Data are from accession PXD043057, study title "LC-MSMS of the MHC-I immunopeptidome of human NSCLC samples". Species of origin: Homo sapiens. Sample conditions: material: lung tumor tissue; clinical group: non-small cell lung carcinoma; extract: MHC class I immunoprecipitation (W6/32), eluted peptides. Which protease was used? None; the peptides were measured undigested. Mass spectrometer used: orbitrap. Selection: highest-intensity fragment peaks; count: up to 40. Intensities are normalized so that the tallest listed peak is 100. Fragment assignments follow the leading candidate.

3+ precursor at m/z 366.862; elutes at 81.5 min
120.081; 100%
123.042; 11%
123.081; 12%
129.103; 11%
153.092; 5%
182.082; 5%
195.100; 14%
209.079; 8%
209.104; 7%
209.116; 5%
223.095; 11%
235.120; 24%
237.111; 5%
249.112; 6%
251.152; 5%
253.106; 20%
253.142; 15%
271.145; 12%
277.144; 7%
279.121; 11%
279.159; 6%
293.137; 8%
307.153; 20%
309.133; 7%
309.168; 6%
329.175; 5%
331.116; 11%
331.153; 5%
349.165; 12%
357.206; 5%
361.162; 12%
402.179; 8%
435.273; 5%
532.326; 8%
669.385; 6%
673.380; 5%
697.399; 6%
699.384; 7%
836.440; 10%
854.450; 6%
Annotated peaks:
mz,ion
182.08,y1+ +Y
854.45,y7+
402.18,y3-H2O+
237.11,y4-H2O++
699.38,y6-H2O+
836.44,y7-H2O+
435.27,int(HLLA)
532.33,int(PHLLA)
669.39,int(PHLLAH)
120.08,F immonium
Top hit: FPHLLAHTY - 65%